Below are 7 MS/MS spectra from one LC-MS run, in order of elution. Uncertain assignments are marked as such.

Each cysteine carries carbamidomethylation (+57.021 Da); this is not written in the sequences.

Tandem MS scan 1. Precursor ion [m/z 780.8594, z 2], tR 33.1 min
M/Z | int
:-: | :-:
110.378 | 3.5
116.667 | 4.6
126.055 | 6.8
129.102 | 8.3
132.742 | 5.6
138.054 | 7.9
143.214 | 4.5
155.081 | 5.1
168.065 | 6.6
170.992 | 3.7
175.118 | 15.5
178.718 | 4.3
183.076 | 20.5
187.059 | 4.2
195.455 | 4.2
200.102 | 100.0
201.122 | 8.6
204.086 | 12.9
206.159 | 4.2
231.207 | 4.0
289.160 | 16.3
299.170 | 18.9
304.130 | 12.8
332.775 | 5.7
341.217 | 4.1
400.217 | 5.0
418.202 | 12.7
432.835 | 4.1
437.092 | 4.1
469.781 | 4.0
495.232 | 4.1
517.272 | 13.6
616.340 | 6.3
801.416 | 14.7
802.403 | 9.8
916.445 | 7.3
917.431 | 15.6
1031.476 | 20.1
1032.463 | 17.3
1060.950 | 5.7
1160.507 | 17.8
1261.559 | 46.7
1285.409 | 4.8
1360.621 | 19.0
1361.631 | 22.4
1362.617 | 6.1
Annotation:
ion	m/z
y1+	175.118
y2+	289.160
y3+	418.202
y4+	517.272
y5+	616.340
y7+	801.416
y8+	916.445
y9+	1031.476
y10+	1160.507
y11+	1261.559
y12+	1360.621
b2+	200.102
b3+	299.170
b4+	400.217
b2-NH3+	183.076
int(VT)	201.122
y12+ iso1	1361.631
Top hit: AQVTEDDGQVVENR selected as M+1 - 0.90

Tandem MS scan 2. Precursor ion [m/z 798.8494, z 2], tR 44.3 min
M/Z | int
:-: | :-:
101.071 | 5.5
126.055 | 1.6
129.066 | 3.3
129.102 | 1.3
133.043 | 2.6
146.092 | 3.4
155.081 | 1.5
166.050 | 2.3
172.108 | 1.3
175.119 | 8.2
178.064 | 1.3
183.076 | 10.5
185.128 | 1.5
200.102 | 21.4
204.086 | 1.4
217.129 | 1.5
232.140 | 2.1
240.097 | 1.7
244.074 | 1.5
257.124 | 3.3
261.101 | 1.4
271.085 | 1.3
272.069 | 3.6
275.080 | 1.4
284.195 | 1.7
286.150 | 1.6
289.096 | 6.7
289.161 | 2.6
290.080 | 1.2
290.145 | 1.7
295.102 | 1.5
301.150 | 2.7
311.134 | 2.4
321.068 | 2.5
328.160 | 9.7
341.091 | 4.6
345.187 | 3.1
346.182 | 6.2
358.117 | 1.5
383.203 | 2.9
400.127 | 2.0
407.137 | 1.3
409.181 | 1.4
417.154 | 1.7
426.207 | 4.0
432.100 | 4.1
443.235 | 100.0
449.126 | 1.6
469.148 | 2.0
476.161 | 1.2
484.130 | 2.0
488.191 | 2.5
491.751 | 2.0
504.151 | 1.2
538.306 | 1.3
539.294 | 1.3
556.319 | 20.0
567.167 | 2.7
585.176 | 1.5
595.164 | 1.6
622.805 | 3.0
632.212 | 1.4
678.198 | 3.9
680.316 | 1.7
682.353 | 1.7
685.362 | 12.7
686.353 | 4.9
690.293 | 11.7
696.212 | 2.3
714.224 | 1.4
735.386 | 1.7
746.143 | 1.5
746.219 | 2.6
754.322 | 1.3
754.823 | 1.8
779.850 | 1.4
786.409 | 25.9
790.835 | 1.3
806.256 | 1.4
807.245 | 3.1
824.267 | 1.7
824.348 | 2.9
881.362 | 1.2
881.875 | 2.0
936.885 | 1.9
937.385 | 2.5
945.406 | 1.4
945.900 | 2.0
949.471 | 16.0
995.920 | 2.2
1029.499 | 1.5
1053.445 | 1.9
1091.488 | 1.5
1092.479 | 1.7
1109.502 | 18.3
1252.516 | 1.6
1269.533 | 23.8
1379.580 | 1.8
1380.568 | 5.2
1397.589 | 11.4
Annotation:
ion	m/z
y1+	175.119
y2+	232.140
y3+	289.161
y4+	346.182
y5+	443.235
y6+	556.319
y7+	685.362
y8+	786.409
y9+	949.471
y10+	1109.502
y11+	1269.533
y12+	1397.589
b2+	200.102
b3+	328.160
b4+	488.191
y5-NH3+	426.207
y6-NH3+	539.294
y10-H2O+	1091.488
y10-NH3+	1092.479
y11-NH3+	1252.516
y12-H2O+	1379.580
y12-NH3+	1380.568
y12-H2O++	690.293
y13-H2O++	754.322
b2-NH3+	183.076
b3-NH3+	311.134
a2+	172.108
int(PG)	155.081
int(QQ)	257.124
int(QC-CO)	261.101
int(QC)	289.096
int(CC)	321.068
int(QQC)	417.154
int(QCC)	449.126
int(CCY)	484.130
int(CCYT)	585.176
imm. Q	101.071
imm. C(cam)	133.043
y13-H2O++ iso1	754.823
Top hit: AQQCCYTEIPGGGR - 0.99

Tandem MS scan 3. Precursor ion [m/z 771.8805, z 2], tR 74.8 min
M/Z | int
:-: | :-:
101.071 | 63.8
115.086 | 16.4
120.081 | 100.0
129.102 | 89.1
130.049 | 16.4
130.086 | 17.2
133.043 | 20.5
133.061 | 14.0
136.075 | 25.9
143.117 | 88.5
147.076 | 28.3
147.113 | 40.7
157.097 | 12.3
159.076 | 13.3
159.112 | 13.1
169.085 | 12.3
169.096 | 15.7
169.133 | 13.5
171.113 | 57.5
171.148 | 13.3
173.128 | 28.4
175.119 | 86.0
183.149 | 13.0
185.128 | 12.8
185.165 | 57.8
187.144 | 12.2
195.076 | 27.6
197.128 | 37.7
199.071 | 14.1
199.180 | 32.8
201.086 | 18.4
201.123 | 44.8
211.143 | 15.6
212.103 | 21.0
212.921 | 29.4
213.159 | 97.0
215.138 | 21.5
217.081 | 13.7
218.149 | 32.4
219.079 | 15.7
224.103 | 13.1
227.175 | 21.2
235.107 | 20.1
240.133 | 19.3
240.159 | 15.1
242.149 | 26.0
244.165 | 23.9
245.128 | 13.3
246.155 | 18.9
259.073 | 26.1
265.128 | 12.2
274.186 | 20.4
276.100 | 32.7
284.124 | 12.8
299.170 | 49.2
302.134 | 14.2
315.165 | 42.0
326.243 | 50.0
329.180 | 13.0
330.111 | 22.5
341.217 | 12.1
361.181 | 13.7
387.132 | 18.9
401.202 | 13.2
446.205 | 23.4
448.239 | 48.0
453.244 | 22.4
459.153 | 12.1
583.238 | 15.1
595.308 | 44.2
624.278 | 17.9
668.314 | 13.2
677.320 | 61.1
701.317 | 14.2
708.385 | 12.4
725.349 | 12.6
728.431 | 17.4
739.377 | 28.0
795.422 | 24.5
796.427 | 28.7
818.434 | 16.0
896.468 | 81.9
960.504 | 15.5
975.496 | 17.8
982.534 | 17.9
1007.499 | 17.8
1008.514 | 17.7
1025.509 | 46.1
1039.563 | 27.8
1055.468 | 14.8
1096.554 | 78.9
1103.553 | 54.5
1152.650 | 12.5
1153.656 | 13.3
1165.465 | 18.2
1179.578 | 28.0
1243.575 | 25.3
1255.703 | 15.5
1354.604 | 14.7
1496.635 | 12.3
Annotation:
ion	m/z
y1+	147.113
y2+	218.149
y4+	448.239
y5+	595.308
y6+	708.385
y7+	795.422
y8+	896.468
y9+	1025.509
y10+	1096.554
y11+	1243.575
b2+	171.113
b3+	299.170
b4+	446.205
y1-H2O+	129.102
y1-NH3+	130.086
y2-NH3+	201.123
y3-H2O+	329.180
y9-H2O+	1007.499
y11-CH4SO+	1179.578
y12-NH3+	1354.604
y12-H2O++	677.320
b5-CH4SO+	453.244
a2+	143.117
precursor-CH4SO++	739.377
int(AET-H2O)	284.124
int(AET)	302.134
imm. Q	101.071
imm. F	120.081
y7+ iso1	796.427
Top hit: GLQM(ox)AETSLFTEAK selected as M+1 - 0.99

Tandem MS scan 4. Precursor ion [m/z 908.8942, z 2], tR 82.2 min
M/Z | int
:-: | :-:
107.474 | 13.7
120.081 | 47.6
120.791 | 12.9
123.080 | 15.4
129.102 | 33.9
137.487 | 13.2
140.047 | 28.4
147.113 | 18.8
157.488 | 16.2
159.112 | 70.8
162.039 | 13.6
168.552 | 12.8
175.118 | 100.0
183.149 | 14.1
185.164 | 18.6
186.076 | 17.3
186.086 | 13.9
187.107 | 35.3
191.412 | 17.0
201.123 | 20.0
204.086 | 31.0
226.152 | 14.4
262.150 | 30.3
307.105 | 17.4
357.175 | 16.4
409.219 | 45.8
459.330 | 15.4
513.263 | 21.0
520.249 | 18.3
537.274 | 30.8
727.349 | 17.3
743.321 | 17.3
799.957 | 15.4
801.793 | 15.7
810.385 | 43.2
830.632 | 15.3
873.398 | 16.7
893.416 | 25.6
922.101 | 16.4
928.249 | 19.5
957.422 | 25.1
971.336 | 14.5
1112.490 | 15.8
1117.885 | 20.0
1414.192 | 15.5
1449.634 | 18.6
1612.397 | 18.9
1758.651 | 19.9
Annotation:
ion	m/z
y1+	175.118
y2+	262.150
y3+	409.219
y4+	537.274
y6+	810.385
y7+	957.422
b2+	187.107
y4-NH3+	520.249
y7-CH4SO+	893.416
a2+	159.112
imm. F	120.081
Top hit: SVEENNWM(ox)SWQFSR selected as M+1 - 0.99

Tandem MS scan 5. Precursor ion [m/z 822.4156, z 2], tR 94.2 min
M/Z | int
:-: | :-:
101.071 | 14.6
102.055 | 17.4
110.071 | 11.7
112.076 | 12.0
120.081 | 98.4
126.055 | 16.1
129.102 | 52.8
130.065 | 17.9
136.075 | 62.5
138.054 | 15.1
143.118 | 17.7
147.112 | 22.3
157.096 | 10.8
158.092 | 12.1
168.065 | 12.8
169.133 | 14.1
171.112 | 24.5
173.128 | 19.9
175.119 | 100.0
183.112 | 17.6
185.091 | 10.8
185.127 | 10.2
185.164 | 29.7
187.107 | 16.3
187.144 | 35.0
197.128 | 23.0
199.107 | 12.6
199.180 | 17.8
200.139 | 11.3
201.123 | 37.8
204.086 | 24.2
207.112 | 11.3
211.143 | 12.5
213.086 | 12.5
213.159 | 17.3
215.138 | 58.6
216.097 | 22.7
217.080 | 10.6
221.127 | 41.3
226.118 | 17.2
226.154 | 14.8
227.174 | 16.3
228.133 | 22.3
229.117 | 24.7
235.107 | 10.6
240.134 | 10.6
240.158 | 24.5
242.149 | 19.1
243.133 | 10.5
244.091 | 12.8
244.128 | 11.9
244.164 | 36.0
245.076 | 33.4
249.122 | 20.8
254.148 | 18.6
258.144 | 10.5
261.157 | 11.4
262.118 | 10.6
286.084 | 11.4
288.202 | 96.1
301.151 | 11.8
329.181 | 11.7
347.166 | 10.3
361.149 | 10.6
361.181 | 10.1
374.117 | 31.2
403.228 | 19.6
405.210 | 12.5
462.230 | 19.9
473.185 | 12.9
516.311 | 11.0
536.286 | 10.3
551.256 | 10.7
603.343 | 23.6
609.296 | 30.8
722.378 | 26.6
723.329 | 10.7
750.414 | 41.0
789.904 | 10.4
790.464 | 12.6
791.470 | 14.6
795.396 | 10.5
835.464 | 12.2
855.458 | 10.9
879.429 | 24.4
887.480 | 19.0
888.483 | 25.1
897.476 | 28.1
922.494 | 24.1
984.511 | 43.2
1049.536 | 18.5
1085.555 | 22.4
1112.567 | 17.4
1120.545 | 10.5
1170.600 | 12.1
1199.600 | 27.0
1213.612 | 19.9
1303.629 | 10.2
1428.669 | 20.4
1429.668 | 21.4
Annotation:
ion	m/z
y1+	175.119
y2+	288.202
y3+	403.228
y4+	516.311
y5+	603.343
y6+	750.414
y7+	897.476
y8+	984.511
y9+	1112.567
y10+	1199.600
b2+	215.138
b4+	329.181
y1-NH3+	158.092
b2-H2O+	197.128
b3-H2O+	254.148
a2+	187.144
a3+	244.164
int(TGG)	216.097
imm. Q	101.071
imm. F	120.081
Top hit: ITGGNSQSFFSIDIR selected as M+2 - 0.55 / ITGGN(deam)SQSFFSIDIR selected as M+1 - 0.40

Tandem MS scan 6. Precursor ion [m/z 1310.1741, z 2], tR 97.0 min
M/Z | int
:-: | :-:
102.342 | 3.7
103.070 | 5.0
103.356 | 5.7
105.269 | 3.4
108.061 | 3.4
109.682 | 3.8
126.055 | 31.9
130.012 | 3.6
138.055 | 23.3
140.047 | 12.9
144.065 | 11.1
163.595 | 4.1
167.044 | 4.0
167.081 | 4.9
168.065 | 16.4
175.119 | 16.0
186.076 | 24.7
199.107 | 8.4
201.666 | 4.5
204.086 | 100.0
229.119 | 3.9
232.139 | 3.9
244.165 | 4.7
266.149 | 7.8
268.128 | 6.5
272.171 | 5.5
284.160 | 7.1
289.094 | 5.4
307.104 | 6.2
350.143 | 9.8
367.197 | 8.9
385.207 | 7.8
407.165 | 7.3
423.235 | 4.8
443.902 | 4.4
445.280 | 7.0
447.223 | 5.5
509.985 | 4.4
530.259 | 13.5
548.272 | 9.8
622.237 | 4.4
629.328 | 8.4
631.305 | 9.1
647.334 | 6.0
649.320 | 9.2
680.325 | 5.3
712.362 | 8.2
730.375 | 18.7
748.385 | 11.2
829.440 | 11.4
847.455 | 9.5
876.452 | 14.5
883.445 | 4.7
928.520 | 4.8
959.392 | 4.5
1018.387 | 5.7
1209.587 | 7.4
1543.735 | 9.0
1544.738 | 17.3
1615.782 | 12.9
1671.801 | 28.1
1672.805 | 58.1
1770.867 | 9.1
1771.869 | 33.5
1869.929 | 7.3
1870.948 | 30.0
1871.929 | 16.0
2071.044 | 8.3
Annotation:
ion	m/z
y1+	175.119
y3+	423.235
y7+	876.452
b2+	199.107
b4+	385.207
b5+	548.272
b6+	649.320
b7+	748.385
b8+	847.455
b3-H2O+	268.128
b4-H2O+	367.197
b5-H2O+	530.259
b6-H2O+	631.305
b7-H2O+	730.375
b8-H2O+	829.440
b9-H2O+	928.520
int(PSV-H2O)	266.149
int(PSV)	284.160
int(PSVY)	447.223
int(PSVYTV)	647.334
Top hit: TPSVYTVVVGAHSLSGSTPVQETFR - 0.90

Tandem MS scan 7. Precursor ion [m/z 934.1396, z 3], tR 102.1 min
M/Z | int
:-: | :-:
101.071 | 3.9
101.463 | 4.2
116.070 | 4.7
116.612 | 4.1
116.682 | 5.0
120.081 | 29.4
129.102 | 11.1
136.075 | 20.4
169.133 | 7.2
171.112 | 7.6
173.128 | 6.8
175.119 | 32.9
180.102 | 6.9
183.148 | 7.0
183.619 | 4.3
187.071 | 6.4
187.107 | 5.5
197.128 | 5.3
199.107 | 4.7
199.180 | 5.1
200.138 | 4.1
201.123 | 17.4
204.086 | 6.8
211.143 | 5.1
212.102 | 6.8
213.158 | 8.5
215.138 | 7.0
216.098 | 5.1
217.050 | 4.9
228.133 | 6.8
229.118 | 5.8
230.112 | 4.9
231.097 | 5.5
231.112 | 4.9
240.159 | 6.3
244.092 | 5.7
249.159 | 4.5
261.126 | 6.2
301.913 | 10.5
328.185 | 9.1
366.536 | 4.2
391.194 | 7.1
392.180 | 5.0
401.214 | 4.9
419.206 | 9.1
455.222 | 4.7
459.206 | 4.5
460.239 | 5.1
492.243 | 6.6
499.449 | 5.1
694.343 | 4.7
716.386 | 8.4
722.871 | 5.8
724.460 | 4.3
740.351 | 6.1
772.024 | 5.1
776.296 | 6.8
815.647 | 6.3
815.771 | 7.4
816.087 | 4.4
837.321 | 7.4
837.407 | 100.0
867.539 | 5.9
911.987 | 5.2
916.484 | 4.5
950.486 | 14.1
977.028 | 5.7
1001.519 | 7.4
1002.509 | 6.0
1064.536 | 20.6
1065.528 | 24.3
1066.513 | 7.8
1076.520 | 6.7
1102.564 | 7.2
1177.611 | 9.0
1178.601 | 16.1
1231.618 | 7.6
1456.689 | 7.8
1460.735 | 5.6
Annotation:
ion	m/z
y1+	175.119
y3+	391.194
y4+	492.243
y6+	740.351
y7+	837.407
y7++	419.206
y8+	950.486
y9+	1065.528
y10+	1178.601
y12+	1456.689
int(IDY)	392.180
imm. Q	101.071
imm. F	120.081
imm. Y	136.075
Top hit: SEDGTNVVTVTQIDYLN(deam)IPTFTTDR - 0.65 / SEDGTNVVTVTQIDYLNIPTFTTDR selected as M+1 - 0.25

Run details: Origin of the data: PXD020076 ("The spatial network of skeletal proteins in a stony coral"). The sample was prepared from Stylophora pistillata. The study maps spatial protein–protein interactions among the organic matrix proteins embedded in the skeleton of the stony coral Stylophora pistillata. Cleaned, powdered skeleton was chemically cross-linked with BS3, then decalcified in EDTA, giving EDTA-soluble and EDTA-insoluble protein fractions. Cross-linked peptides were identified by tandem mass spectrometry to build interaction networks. The sample: material: skeleton (cleaned skeletal powder); treatment: BS3 cross-linking; extract: EDTA-insoluble skeletal organic matrix. Cleaved with trypsin. The instrument used was Q Exactive HF.